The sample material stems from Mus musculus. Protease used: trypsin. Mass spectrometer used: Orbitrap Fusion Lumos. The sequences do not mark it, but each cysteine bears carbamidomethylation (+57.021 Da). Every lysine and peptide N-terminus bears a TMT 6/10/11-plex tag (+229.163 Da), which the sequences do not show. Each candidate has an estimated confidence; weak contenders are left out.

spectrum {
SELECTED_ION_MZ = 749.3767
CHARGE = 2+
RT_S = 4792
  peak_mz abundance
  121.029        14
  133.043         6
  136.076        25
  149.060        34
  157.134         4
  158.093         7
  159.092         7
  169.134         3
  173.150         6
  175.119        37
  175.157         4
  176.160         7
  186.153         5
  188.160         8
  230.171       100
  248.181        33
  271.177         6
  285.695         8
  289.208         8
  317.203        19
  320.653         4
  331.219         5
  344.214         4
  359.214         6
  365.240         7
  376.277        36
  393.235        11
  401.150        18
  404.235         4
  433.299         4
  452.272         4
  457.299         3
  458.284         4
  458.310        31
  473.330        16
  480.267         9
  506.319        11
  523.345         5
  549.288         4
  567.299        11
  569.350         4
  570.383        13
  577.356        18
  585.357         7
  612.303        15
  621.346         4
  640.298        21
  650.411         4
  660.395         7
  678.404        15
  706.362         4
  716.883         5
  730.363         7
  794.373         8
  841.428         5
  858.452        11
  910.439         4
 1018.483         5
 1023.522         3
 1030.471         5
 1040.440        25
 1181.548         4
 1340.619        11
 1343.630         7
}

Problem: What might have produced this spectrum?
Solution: {"SYCPGMDVALR": "99%"}

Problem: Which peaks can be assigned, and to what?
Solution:
| m/z | ion |
|---|---|
| 175.119 | y1 |
| 458.310 | y4 |
| 858.452 | y8 |
| 1018.483 | y9 |
| 1181.548 | y10 |
| 317.203 | b1 |
| 480.267 | b2 |
| 640.298 | b3 |
| 794.373 | b5 |
| 1040.440 | b7 |
| 158.093 | y1-17 |
| 271.177 | y2-17 |
| 841.428 | y8-17 |
| 289.208 | a1 |
| 452.272 | a2 |
| 612.303 | a3 |
| 401.150 | internal PGMD |
| 133.043 | imm C(cam) |
| 136.076 | imm Y |
| 230.171 | intact tag |

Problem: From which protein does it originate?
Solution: Sodium/potassium-transporting ATPase subunit alpha-3 (Atp1a3, Q6PIC6), residues 959 to 969.

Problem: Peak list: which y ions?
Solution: y1, y4, y8, y9 and y10.

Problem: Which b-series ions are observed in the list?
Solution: b1, b2, b3, b5 and b7.